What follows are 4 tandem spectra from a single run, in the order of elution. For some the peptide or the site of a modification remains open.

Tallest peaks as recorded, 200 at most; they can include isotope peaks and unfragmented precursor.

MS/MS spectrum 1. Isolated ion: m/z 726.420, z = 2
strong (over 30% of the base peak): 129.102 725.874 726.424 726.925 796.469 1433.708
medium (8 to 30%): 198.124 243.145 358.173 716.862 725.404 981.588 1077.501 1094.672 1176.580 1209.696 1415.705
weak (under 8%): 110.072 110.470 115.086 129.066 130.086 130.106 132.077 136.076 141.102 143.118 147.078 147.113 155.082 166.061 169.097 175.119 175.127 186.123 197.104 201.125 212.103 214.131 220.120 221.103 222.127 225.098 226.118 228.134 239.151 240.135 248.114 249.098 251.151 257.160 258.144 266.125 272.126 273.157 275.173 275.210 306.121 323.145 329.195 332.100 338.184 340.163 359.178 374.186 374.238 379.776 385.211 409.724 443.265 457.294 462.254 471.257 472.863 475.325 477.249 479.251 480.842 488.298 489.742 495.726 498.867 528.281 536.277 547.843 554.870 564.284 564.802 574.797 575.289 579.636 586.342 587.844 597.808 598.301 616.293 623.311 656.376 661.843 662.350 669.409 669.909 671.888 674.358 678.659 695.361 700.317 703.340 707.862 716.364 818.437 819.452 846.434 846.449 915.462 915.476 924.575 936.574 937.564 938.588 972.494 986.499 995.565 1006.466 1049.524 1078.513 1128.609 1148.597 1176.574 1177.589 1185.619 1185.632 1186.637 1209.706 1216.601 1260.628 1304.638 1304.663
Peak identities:
| m/z | ion |
|---|---|
| 175.119 | y1 +R |
| 329.195 | y3 +GP |
| 457.294 | y4 +K |
| 586.342 | y5 +E |
| 796.469 | y7 +PI |
| 924.575 | y8 +K |
| 981.588 | y9 +G |
| 1094.672 | y10 +I |
| 547.843 | y10 2+ |
| 1209.696 | y11 +D |
| 669.409 | y12 2+ +K |
| 243.145 | b2 +(+57.02)-GK |
| 358.173 | b3 +D |
| 471.257 | b4 +I |
| 528.281 | b5 +G |
| 656.376 | b6 +K |
| 995.565 | b9 +PIE |
| 226.118 | b2-NH3 |
| 340.163 | b3-H2O |
| 443.265 | a4 |
| 726.424 | p 2+ |
| 359.178 | b3 isotope |
| 669.909 | y12 2+ isotope |
| 726.925 | p 2+ isotope |
Top hit: (+57.02)-GKDIGKPIEKGPR (leaning); GK(+57.02)DIGKPIEKGPR (doubtful)
These differ only in where the modification sits.
From protein: Endothelial differentiation-related factor 1 (EDF1, O60869)
Location: 134-146

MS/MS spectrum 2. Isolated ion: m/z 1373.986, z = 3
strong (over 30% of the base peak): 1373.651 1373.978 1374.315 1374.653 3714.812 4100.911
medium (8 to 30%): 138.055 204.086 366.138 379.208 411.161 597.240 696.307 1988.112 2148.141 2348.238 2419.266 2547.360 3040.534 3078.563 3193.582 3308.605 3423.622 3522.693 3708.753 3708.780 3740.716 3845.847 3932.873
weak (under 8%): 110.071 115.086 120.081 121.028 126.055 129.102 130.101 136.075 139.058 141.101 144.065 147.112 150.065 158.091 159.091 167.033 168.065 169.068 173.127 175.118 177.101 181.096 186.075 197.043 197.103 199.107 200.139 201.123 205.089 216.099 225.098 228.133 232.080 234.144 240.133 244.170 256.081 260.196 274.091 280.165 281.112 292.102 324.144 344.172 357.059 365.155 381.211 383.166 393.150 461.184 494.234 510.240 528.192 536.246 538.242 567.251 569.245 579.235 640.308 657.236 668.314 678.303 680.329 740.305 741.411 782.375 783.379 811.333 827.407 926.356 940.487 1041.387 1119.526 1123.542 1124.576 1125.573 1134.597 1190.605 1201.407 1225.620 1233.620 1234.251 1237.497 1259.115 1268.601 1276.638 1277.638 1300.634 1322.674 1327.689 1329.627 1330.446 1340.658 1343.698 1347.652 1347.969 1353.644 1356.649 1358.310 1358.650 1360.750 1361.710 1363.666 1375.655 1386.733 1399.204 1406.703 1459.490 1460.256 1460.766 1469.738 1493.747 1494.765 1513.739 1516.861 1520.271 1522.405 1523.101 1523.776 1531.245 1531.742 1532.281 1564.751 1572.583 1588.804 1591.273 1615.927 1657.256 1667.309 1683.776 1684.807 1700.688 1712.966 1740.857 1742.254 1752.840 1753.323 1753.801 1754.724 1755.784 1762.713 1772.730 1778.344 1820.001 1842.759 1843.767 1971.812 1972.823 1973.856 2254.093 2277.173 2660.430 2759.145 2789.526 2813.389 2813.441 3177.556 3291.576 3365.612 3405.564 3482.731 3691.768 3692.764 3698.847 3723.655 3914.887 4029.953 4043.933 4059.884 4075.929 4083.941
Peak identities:
| m/z | ion |
|---|---|
| 175.118 | y1 +R |
| 379.208 | y3 +GF |
| 494.234 | y4 +D |
| 680.329 | y6 +SV |
| 827.407 | y7 +F |
| 940.487 | y8 +I |
| 1360.750 | y12 |
| 1516.861 | y13 +R |
| 1615.927 | y14 +V |
| 1820.001 | y16 +GF |
| 1988.112 | y18 +PA |
| 2148.141 | y19 +C(+57.02) |
| 2277.173 | y20 +E |
| 2348.238 | y21 +A |
| 2419.266 | y22 +A |
| 2547.360 | y23 +K |
| 2660.430 | y24 +I |
| 3078.563 | y27 +C(+57.02)EE |
| 3193.582 | y28 +D |
| 3308.605 | y29 +D |
| 3423.622 | y30 +D |
| 3522.693 | y31 +V |
| 3708.780 | y32 +W |
| 3845.847 | y33 +H |
| 3932.873 | y34 +S |
| 411.161 | b4 |
| 597.240 | b5 +W |
| 696.307 | b6 +V |
| 811.333 | b7 +D |
| 926.356 | b8 +D |
| 1041.387 | b9 +D |
| 1201.407 | b10 +C(+57.02) |
| 1330.446 | b11 +E |
| 1459.490 | b12 +E |
| 1572.583 | b13 +I |
| 1700.688 | b14 +K |
| 1842.759 | b16 +AA |
| 1971.812 | b17 +E |
| 2759.145 | b24 |
| 3740.716 | b33 |
| 158.091 | y1-NH3 |
| 1386.733 | y25-NH3 2+ |
| 1531.245 | y27-NH3 2+ |
| 3291.576 | y29-NH3 |
| 3405.564 | y30-H2O |
| 1752.840 | y31-H2O 2+ |
| 1753.323 | y31-NH3 2+ |
| 3691.768 | y32-NH3 |
| 3914.887 | y34-H2O |
| 4043.933 | y35-H2O |
| 393.150 | b4-H2O |
| 579.235 | b5-H2O |
| 678.303 | b6-H2O |
| 3723.655 | b33-NH3 |
| 383.166 | a4 |
| 569.245 | a5 |
| 668.314 | a6 |
| 1373.651 | p 3+ |
| 197.103 | int. SH-CO |
| 200.139 | int. KA |
| 225.098 | int. SH |
| 324.144 | int. HW |
| 538.242 | int. HWVD |
| 110.071 | immonium H |
| 120.081 | immonium F |
| 159.091 | immonium W |
| 1373.978 | p 3+ isotope |
| 1374.315 | p 3+ 2nd isotope |
| 1374.653 | p 3+ 3rd isotope |
| 1531.742 | y27-NH3 2+ isotope |
| 1843.767 | b16 isotope |
| 1972.823 | b17 isotope |
| 3692.764 | y32-NH3 isotope |
Top hit: GESHWVDDDC(+57.02)EEIKAAEC(+57.02)PAGFVRPPLIIFSVDGFR selected as M+1 (confident)
Modifications: carbamidomethylation on C10 and carbamidomethylation on C18
Chemical formula: C183H272N48O57S2
Monoisotopic mass: 4117.9302 Da
From protein: Autotaxin (ENPP2, Q13822)
Location: 140-175

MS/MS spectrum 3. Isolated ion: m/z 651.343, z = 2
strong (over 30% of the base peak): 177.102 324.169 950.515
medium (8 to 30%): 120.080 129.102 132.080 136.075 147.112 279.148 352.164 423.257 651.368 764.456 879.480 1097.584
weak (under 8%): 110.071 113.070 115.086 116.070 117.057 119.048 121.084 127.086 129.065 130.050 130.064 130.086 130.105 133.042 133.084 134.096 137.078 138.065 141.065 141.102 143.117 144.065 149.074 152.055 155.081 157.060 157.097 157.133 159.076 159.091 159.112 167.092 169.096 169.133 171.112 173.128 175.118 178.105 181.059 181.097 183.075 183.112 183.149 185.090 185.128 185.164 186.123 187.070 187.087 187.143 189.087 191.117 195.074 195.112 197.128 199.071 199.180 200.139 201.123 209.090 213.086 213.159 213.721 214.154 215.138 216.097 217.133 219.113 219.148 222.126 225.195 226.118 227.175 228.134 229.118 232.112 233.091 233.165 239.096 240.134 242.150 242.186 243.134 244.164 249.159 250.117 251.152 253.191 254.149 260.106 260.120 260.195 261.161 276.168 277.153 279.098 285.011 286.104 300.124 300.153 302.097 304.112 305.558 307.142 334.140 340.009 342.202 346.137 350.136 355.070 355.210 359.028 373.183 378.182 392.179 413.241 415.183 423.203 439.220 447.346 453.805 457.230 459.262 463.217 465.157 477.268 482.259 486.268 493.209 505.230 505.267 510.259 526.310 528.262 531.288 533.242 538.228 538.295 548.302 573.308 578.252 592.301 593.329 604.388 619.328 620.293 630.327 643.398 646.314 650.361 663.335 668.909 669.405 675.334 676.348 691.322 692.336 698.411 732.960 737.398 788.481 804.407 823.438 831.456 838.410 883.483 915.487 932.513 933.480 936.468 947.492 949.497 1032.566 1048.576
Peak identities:
| m/z | ion |
|---|---|
| 147.112 | y1 +K |
| 260.195 | y2 +I |
| 423.257 | y3 +Y |
| 764.456 | y6 +LLD |
| 879.480 | y7 +D |
| 950.515 | y8 +A |
| 1097.584 | y9 +F |
| 352.164 | b2 +(+57.02)-FF |
| 423.203 | b3 +A |
| 538.228 | b4 +D |
| 129.102 | y1-H2O |
| 130.086 | y1-NH3 |
| 242.186 | y2-H2O |
| 932.513 | y8-H2O |
| 933.480 | y8-NH3 |
| 177.102 | a1 |
| 324.169 | a2 |
| 159.076 | int. AD-CO |
| 187.070 | int. AD |
| 191.117 | int. FA-CO |
| 199.180 | int. LL-CO |
| 201.123 | int. DL-CO |
| 219.113 | int. FA |
| 227.175 | int. LL |
| 229.118 | int. DL |
| 249.159 | int. YI-CO |
| 277.153 | int. YI |
| 279.098 | int. DY |
| 300.153 | int. ADL |
| 334.140 | int. FAD |
| 342.202 | int. DLL |
| 392.179 | int. LDY |
| 413.241 | int. ADLL |
| 457.230 | int. DLLD |
| 505.267 | int. LLDY |
| 120.080 | immonium F |
| 136.075 | immonium Y |
| 121.084 | immonium F isotope |
| 137.078 | immonium Y isotope |
| 178.105 | a1 isotope |
Top hit: (+57.02)-FFADLLDYIK (fairly confident)
Modifications: carbamidomethylation on the N-terminus
Chemical formula: C64H92N12O17
Monoisotopic mass: 1300.6703 Da
From protein: Hypoxanthine-guanine phosphoribosyltransferase (HPRT1, P00492)
Location: 74-83

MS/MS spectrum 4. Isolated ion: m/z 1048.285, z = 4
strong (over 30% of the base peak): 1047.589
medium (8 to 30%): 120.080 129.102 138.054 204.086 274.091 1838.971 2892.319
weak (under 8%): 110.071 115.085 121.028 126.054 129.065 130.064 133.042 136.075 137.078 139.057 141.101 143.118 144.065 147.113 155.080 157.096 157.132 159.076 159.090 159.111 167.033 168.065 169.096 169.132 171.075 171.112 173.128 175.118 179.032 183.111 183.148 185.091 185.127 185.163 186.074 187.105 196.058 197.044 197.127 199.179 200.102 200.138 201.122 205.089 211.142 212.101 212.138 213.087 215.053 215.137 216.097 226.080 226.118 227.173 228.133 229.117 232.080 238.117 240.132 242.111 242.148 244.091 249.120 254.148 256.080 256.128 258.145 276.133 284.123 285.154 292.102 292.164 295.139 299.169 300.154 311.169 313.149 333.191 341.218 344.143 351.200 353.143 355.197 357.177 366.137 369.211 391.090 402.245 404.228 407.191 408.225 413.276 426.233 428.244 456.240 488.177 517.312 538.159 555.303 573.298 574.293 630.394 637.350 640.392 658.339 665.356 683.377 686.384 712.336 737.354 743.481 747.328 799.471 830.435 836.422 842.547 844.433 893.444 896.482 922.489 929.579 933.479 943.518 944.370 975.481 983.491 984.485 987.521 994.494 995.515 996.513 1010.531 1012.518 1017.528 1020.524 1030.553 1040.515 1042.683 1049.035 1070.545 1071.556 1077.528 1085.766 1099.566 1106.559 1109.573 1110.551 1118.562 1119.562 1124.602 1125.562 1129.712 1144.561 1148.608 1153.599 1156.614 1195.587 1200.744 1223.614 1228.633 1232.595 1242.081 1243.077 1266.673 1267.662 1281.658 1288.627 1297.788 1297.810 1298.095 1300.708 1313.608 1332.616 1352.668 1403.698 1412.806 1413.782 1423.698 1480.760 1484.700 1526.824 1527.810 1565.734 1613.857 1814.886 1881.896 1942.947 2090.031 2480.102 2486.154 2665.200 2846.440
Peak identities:
| m/z | ion |
|---|---|
| 147.113 | y1 +K |
| 333.191 | y2 +W |
| 404.228 | y3 +A |
| 517.312 | y4 +I |
| 630.394 | y5 +I |
| 743.481 | y6 +L |
| 842.547 | y7 +V |
| 929.579 | y8 +S |
| 1200.744 | y11 +ASI |
| 1297.788 | y12 +P |
| 1412.806 | y13 +D |
| 292.164 | b2 +YK |
| 407.191 | b3 +D |
| 747.328 | b6 +PQD |
| 1288.627 | b11 |
| 1814.886 | b16 |
| 1942.947 | b17 +Q |
| 2090.031 | b18 +F |
| 2480.102 | b21 +C(+57.02)DD |
| 1332.616 | b23 2+ +LA |
| 2892.319 | b25 +LD |
| 129.102 | y1-H2O |
| 640.392 | y12-H2O 2+ |
| 238.117 | int. PAS-H2O |
| 256.128 | int. PAS |
| 284.123 | int. DPA |
| 299.169 | int. GIQ |
| 300.154 | int. DLA |
| 344.143 | int. DDL |
| 369.211 | int. PASI |
| 391.090 | int. C(+57.02)DD |
| 413.276 | int. ISVL |
| 538.159 | int. FC(+57.02)DD |
| 120.080 | immonium F |
| 133.042 | immonium C(cam) |
| 136.075 | immonium Y |
| 159.090 | immonium W |
| 137.078 | immonium Y isotope |
Top hit: YKDPQDENKIGIDGIQQFC(+57.02)DDLALDPASISVLIIAWK selected as M+1 (confident)
Modifications: carbamidomethylation on C19
Chemical formula: C188H294N46O60S
Monoisotopic mass: 4188.1089 Da
From protein: DCN1-like protein 1 (DCUN1D1, Q96GG9)
Location: 72-108

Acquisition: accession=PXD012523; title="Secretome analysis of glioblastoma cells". Taxon: Homo sapiens. The study asks which proteins glioblastoma cells secrete under hypoxia in a PERK-dependent way. Conditioned serum-free media from LN308 cells were collected after 72 h under hypoxia or normoxia, with or without the PERK inhibitor GSK2606414, and analysed by label-free shotgun proteomics. The protease here was trypsin. Acquired on Q Exactive.